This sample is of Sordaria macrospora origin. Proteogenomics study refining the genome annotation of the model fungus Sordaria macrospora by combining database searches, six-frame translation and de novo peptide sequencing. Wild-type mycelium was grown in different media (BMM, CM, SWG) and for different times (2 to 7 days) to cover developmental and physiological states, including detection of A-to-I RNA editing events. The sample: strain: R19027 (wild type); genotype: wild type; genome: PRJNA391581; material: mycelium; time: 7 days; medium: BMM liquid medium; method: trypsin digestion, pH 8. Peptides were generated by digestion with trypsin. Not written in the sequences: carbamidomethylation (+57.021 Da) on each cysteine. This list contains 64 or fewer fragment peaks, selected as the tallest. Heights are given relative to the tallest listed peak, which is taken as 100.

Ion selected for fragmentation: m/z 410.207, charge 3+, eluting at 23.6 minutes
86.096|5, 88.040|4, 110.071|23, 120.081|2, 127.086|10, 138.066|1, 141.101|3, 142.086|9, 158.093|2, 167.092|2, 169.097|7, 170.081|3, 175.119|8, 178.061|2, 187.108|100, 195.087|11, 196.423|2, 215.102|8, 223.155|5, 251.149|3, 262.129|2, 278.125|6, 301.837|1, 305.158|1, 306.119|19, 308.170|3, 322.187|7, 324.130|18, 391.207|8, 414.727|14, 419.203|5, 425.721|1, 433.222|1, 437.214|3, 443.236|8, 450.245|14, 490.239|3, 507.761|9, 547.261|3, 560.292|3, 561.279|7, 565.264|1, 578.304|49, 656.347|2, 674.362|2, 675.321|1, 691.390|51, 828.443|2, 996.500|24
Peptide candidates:
* DVEGHIQQFR, 99%
Modifications: none | Molecular formula: C53H81N17O17 | Monoisotopic mass: 1227.5996 Da | Share of listed intensity explained: 86% | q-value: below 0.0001 | Species: Sordaria macrospora | Measured neutral mass: 1227.599 Da
Peaks accounted for: a2 (187.108); y5 (691.390); y4 (578.304); y8-H2O (996.500); Imm-H (110.071); internal EGH-H2O (306.119); internal EGH (324.130); y6++ (414.727); y3 (450.245); internal GH (195.087); y8++ (507.761); y7++ (443.236); b2 (215.102); y1 (175.119); y4-NH3 (561.279); y2 (322.187); internal HI-CO (223.155); Imm-L/I (86.096); a1 (88.040); y4-H2O (560.292); internal GHI (308.170); internal EGHI (437.214); internal HI (251.149); y1-NH3 (158.093); Imm-F (120.081); internal GH-CO (167.092); y5-NH3 (674.362); y6 (828.443); y2-NH3 (305.158); y3-NH3 (433.222)